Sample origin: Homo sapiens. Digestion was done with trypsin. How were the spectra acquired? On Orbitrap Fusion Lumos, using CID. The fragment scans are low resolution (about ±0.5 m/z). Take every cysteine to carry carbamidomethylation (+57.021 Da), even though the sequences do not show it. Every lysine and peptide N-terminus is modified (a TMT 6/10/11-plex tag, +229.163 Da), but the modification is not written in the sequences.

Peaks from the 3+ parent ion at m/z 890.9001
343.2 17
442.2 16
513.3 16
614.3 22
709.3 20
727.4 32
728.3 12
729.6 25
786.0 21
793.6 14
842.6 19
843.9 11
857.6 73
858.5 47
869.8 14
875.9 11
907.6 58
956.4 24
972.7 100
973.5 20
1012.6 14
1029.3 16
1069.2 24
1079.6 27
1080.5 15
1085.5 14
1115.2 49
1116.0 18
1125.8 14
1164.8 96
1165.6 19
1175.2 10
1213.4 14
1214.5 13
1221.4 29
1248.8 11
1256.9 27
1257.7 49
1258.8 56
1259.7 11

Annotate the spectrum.
343.2: b(1)+; 442.2: b(2)+; 513.3: b(3)+; 614.3: b(4)+; 709.3: b(5)-H2O+; 727.4: b(5)+; 728.3: b(5)+ iso1; 729.6: b(9)++; 786.0: y(11)++; 793.6: b(10)++; 842.6: y(12)++; 857.6: y(7)+ or b(11)++; 907.6: b(12)++; 956.4: y(8)+ or b(13)++; 972.7: y(14)++; 1012.6: b(14)++; 1029.3: y(15)++; 1069.2: b(15)++; 1079.6: y(16)++; 1085.5: y(9)+; 1115.2: y(17)++; 1125.8: b(16)++; 1164.8: y(18)++; 1175.2: b(17)++; 1248.8: b(18)++

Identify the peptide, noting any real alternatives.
{"IVATLPYIKQEVPIIIVFR": "secure, 99%"}

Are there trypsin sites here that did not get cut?
Uncut after K9; total 1.

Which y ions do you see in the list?
y9, y11, y12, y14, y15, y16, y17 and y18.

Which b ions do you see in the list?
b1, b2, b3, b4, b5, b9, b10, b12, b14, b15, b16, b17 and b18.